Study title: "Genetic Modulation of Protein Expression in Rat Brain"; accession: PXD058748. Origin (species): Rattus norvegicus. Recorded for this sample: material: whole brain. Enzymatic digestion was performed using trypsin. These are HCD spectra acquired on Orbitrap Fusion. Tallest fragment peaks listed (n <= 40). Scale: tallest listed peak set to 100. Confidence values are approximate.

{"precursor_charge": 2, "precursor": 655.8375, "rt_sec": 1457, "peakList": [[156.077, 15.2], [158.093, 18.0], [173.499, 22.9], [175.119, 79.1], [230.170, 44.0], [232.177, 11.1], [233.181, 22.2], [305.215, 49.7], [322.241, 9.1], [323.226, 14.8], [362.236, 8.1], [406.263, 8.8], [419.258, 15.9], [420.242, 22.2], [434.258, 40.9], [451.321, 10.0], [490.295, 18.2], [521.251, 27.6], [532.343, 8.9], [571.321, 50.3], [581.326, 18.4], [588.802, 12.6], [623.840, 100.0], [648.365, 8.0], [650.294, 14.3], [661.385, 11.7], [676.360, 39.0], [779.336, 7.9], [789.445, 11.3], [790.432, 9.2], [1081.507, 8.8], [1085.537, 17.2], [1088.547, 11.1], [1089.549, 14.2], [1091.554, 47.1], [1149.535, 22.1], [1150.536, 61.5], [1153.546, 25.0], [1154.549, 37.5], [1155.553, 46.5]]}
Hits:
1) (+304.21)-NLEEAGSMR (high)
PTMs: a TMTpro tag on the N-terminus | Chemical formula: C47[13C]7H92N14[15N]2O19S | Monoisotopic mass: 1309.6621 Da | Precursor error: -1.3 ppm | Protein match: Tensin 1 (Tns1, A0A8I6A656) | Protein positions: 144-152 | Measured neutral mass: 1309.660 Da
What each peak is: y1-17 158.093; y1 175.119; cleaved tag 305.215; b1 419.258; y5 521.251; b2 532.343; y6 650.294; b3 661.385; y7 779.336; b4 790.432